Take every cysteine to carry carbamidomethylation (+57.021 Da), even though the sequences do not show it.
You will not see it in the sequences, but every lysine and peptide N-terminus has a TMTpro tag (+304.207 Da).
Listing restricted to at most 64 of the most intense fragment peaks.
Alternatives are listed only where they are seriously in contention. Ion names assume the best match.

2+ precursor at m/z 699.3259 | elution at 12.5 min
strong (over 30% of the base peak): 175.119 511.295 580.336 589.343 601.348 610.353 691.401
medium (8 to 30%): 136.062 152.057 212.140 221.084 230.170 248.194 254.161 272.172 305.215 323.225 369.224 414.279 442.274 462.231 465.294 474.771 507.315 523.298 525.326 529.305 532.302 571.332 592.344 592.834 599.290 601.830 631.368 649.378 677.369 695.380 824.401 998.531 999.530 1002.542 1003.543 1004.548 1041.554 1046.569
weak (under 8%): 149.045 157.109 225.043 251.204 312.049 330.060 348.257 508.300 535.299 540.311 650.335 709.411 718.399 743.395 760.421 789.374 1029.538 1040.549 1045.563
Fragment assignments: {"y1 +R": 175.119, "y2 +P": 272.172, "y4 +PR": 525.326, "y6 +PS(+79.97)": 789.374, "b1 +H": 442.274, "y1-H2O": 157.109, "y2-H2O": 254.161, "y4-H2O": 507.315, "y4-NH3": 508.300, "y6-H3PO4": 691.401, "b2-H3PO4": 511.295, "a1": 414.279, "p-H3PO4++": 650.335, "whole tag": 305.215}
Assignment: HS(+79.97)PS(+79.97)PRPR
Probability: 0.99
Precursor mass error: +2.4 ppm; Matched intensity: 26%; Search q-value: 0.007; From protein: Serine/arginine repetitive matrix protein 1 (Srrm1, Q52KI8); Residues: 701-708; Protein's organism: Mus musculus; Residues whose order the peaks leave open: P3-S4, P5-R6

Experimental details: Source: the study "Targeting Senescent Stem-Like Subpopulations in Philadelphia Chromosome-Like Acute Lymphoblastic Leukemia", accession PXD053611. The sample was taken from Mus musculus. Recorded for this sample: run type: fraction series; material: leukemia cells from xenograft; health: CRLF2-rearranged Ph-like B-cell acute lymphoblastic leukemia; treatment: ruxolitinib in vivo; extract: TiO2 phosphopeptide enrichment; mixed channels: ruxolitinib 0, 3, 7, 28, 56 days in two xenograft models; fraction: 10. Digest: trypsin. Spectra were recorded on Q Exactive HF using HCD fragmentation.